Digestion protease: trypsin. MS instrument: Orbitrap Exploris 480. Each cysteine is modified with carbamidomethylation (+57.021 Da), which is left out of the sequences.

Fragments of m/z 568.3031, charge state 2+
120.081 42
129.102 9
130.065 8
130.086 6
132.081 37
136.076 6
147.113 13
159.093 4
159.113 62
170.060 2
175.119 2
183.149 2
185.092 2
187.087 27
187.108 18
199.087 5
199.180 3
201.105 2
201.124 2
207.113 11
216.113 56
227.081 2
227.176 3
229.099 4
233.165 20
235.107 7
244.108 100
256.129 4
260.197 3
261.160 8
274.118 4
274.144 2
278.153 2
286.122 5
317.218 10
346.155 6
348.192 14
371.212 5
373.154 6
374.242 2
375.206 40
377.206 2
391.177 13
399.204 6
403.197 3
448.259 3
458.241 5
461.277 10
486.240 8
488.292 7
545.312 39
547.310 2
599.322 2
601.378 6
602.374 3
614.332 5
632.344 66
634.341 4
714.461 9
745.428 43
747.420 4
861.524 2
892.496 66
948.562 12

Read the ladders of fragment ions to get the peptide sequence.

Precursor (2+) at m/z 568.3031: neutral mass 1134.592 Da.

y ions in order from the C-terminus, measured from water plus a proton (19.018):
y1 147.113: +128.095 = K
y2 260.197: +113.084 = L/I
y3 317.218: +57.021 = G
y4 448.259: +131.041 = M
y5 545.312: +97.053 = P
y6 632.344: +87.032 = S
y7 745.428: +113.084 = L/I
y8 892.496: +147.068 = F
From the end of the y ladder to the whole peptide (MH+): 243.10 = tentatively D + K, or D + Q, or E + N, or G + W, order unknown

b ions read from the N-terminal end; the starting point is a proton (1.007):
b2 244.108: +243.101 = tentatively D + Q, or E + N, or G + W, order unknown
b3 391.177: +147.069 = F

Combined: [243.101 Da]FLSPMGLK. These steps give only the mass of each gap. I and L are not distinguished.

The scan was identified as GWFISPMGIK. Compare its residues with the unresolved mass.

The gap of 243.101 is GW, calculated 243.101.
Total: 1134.590 Da calculated, 1134.592 Da from the precursor.

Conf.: very strong
Peak identities:
m/z 244.108: b2
m/z 892.496: y8
m/z 632.344: y6
m/z 216.113: a2
m/z 745.428: y7
m/z 120.081: F immonium
m/z 545.312: y5
m/z 233.165: FI-CO internal
m/z 348.192: FIS internal
m/z 391.177: b3
m/z 147.113: y1
m/z 317.218: y3
m/z 129.102: y1-H2O
m/z 261.160: FI internal
m/z 373.154: SPMG internal
m/z 130.086: y1-NH3
m/z 399.204: PMGI internal
m/z 614.332: y6-H2O
m/z 286.122: PMG internal
m/z 229.099: PM internal
m/z 159.093: W immonium
m/z 448.259: y4
m/z 260.197: y2
m/z 185.092: SP internal
m/z 201.105: PM-CO internal
m/z 201.124: IS internal
Further peaks fit a co-eluting peptide: SVSFIIIPMK/2 at m/z 567.83, with b2 187.108, y2 278.153, y3 375.206, y4 488.292, y5 601.378, y6 714.461, y7 861.524, y8 948.562